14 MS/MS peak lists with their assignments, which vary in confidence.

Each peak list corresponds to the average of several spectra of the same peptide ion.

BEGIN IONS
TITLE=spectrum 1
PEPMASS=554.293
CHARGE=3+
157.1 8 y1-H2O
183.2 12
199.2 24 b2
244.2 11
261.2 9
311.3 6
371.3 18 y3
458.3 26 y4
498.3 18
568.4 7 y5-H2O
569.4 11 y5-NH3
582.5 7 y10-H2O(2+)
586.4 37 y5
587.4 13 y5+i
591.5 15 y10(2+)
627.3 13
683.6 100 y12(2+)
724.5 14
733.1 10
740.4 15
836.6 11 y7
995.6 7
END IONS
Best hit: VVPPSSEELHQSPVR
Probability: 0.99
Competing matches: -
Intensity explained: 70%

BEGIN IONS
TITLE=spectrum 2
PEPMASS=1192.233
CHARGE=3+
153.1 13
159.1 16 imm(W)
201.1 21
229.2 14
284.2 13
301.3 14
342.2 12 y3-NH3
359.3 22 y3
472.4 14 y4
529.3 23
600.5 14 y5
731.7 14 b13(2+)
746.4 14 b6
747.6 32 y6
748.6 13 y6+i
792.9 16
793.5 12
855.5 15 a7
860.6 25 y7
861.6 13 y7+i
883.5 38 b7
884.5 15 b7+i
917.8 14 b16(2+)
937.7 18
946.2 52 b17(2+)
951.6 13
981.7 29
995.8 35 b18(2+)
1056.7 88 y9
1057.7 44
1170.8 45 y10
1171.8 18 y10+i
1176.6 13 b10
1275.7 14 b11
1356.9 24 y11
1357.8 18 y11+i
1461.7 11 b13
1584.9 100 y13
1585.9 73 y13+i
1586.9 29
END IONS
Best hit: YSDGHWHPPVVADEQ(+0.98)DGVPMWNPVLFQLPSR
Probability: 0.85
Competing matches: YSDGHWHPPVVADEQDGVPMWN(+0.98)PVLFQLPSR (prob. 0.10)
Positional isomers that this scan does not fully resolve.
Intensity explained: 75%

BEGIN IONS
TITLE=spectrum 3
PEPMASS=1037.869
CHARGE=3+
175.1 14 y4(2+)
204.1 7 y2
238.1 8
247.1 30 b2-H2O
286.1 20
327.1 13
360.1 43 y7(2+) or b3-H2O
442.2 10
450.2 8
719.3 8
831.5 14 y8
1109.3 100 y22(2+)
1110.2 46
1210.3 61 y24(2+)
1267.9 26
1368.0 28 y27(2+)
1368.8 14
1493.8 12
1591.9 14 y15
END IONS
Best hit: YTIAMLSDPSAALSVVFDKDGVLEQIGSGK
Probability: 0.90
Competing matches: -
Intensity explained: 65%

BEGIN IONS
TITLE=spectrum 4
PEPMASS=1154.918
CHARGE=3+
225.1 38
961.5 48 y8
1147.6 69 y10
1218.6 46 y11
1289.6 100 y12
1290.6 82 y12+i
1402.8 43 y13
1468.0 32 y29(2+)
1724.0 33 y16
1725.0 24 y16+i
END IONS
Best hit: YIDHGSPADQLAEAGLTPSHIAASVFNILGQNR
Probability: 0.60
Competing matches: -

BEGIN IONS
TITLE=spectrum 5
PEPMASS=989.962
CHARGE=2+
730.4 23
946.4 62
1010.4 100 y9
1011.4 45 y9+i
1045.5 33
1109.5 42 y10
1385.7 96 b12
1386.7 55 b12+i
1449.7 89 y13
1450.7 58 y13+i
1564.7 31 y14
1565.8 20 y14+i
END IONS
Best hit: VW(+15.99)LDPNEVSEISM(+15.99)ANSR
Probability: 0.90
Competing matches: -
Intensity explained: 82%

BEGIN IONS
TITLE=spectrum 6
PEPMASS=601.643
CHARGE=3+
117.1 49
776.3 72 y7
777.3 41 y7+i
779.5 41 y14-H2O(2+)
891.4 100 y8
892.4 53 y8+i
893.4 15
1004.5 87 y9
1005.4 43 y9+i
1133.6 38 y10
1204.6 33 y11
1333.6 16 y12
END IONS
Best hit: VQEIEAELDSSADKLR
Probability: 0.90
Competing matches: -
Intensity explained: 89%

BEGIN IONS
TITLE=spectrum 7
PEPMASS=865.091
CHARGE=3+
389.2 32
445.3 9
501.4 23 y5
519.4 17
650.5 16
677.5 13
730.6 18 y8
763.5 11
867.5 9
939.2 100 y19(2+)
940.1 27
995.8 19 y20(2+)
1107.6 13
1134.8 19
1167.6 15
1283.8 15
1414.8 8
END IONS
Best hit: VVQYNIMSGTSMSC(+57.02)PHASAAAALVK
Probability: 0.60
Competing matches: -

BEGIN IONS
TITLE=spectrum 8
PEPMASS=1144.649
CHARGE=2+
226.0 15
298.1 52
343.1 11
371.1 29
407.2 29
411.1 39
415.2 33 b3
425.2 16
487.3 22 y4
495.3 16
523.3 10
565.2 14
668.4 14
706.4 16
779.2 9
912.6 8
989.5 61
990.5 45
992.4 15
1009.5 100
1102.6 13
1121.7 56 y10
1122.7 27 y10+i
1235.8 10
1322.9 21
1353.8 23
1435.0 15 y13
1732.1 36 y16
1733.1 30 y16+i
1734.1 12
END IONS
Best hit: WIDAAPAELSILPPLVDILNK
Probability: 0.90
Competing matches: -
Intensity explained: 28%

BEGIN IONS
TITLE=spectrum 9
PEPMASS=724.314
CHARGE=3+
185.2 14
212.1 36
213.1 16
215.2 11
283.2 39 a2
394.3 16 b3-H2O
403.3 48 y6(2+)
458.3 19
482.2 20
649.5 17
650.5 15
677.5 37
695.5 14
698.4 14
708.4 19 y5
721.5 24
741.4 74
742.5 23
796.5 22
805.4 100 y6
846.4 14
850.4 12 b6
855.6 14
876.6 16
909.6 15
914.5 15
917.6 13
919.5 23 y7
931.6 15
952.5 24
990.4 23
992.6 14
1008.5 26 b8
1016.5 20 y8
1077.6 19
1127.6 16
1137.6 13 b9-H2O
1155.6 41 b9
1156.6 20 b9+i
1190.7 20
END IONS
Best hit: YFTWDHSAFPNPEEM(+15.99)QR
Probability: 0.90
Competing matches: -
Intensity explained: 40%

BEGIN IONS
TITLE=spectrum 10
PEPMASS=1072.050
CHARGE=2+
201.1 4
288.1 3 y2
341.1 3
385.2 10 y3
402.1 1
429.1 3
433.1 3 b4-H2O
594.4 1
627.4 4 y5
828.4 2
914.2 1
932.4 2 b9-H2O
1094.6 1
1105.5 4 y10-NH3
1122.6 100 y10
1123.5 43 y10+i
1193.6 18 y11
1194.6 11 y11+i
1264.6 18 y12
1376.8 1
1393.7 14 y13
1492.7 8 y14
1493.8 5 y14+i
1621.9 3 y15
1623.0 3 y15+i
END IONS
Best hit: YSSLAEVEAAPPTAELEPIR
Probability: 0.90
Competing matches: -
Intensity explained: 93%

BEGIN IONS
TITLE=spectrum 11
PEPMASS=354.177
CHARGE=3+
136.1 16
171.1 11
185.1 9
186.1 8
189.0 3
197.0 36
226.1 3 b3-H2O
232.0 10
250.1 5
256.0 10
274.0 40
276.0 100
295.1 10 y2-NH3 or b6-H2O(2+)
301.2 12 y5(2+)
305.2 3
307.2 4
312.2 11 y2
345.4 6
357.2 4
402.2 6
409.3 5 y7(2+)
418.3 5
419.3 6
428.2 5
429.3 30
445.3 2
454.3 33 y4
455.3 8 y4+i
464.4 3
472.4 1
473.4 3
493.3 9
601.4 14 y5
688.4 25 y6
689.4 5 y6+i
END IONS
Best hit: VSGESFAAHR
Probability: 0.99
Competing matches: -
Intensity explained: 27%

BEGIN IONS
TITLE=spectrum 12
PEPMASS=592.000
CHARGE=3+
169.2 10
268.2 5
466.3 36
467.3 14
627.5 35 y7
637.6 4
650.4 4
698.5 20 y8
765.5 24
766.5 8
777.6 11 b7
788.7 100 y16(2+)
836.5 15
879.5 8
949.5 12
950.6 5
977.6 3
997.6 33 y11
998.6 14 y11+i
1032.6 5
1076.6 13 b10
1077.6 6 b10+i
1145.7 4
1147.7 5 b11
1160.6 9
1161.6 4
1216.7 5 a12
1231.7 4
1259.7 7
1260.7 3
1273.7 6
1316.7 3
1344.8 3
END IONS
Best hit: VVIPRPDPSDAPVAGVGK
Probability: 0.60
Competing matches: -

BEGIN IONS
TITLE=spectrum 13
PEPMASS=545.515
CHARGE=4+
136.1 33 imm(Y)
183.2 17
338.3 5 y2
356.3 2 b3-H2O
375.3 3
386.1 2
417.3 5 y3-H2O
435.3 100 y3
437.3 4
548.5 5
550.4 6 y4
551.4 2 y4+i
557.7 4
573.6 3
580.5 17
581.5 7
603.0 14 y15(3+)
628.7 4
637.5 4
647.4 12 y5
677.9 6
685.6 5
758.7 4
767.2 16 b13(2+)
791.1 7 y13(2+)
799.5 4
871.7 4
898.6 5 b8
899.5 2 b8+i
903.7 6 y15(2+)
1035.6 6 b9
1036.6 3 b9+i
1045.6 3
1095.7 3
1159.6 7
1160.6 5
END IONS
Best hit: YPIPQGEIHHVM(+15.99)NPDPYR
Probability: 0.90
Competing matches: -
Intensity explained: 67%

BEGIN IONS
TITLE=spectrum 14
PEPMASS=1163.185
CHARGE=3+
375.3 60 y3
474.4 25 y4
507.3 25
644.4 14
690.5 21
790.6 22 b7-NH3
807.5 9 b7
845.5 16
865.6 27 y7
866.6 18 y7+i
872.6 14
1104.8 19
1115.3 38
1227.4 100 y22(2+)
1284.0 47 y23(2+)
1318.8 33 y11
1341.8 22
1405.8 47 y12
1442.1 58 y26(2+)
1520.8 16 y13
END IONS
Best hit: YVQDVDSNLASSEDQ(+0.98)ADEDSPLDKDEFVVEK
Probability: 0.65
Competing matches: YVQDVDSN(+0.98)LASSEDQADEDSPLDKDEFVVEK (prob. 0.20); YVQ(+0.98)DVDSNLASSEDQADEDSPLDKDEFVVEK (prob. 0.05)
Positional isomers that this scan does not fully resolve.

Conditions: Species: Zea mays. The technique used to fragment the peptides was HCD. Fragment tolerance: 0.5 m/z.